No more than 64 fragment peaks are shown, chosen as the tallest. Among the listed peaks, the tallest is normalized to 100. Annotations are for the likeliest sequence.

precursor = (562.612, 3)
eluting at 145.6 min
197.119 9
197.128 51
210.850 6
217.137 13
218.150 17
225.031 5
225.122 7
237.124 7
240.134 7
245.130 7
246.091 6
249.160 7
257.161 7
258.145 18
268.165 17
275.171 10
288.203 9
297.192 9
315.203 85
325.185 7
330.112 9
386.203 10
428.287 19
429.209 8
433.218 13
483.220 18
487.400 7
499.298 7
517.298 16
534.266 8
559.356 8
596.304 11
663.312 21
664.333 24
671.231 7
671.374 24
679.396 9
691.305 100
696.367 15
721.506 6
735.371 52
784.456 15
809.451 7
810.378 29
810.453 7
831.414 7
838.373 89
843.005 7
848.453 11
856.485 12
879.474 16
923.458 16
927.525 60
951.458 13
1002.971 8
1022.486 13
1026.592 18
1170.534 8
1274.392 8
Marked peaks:
mz,ion
257.161,y2-H2O
258.145,y2-NH3
275.171,y2
386.203,y3-H2O
433.218,b3
517.298,y4
663.312,a5
664.333,y5
671.374,y6-CH4SO
691.305,b5
735.371,y6
784.456,y7-CH4SO
810.378,a6
838.373,b6
848.453,y7
923.458,a7
951.458,b7
1022.486,b8
Rank 1: RFEEEFLAM[Oxidation]LEQK, almost certain
Mods: oxidation on M9; Molecular formula: C75H116N18O24S; Matched intensity: 46%; Bond coverage: 7 of 12; Taxon: Chlorobaculum tepidum

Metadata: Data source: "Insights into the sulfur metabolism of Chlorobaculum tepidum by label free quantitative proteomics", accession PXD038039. Sample origin: Chlorobaculum tepidum TLS. The digesting enzyme was trypsin. Peptide fragmentation: HCD.